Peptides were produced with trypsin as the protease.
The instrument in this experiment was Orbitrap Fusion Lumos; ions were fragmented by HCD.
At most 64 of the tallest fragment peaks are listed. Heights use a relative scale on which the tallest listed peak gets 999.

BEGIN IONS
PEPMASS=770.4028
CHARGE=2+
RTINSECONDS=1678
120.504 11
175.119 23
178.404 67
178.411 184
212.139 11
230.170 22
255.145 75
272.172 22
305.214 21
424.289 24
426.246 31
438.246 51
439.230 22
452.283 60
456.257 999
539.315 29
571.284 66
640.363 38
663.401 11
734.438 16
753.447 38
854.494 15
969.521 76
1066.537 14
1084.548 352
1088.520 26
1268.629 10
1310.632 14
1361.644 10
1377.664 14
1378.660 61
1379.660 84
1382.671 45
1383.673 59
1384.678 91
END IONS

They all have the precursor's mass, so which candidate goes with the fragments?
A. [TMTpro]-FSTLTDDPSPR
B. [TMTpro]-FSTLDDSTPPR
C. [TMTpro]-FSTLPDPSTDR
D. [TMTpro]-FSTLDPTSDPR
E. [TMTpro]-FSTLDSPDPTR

A - [TMTpro]-FSTLTDDPSPR.

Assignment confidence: very strong
Assignments: 175.119 y1 | 255.145 y2-NH3 | 272.172 y2 | 305.214 tag ion | 424.289 a1 | 438.246 y4-H2O | 439.230 y4-NH3 | 452.283 b1 | 456.257 y4 | 539.315 b2 | 571.284 y5 | 640.363 b3 | 753.447 b4 | 854.494 b5 | 969.521 b6 | 1066.537 b7-H2O | 1084.548 b7 | 1088.520 y10 | 1268.629 b9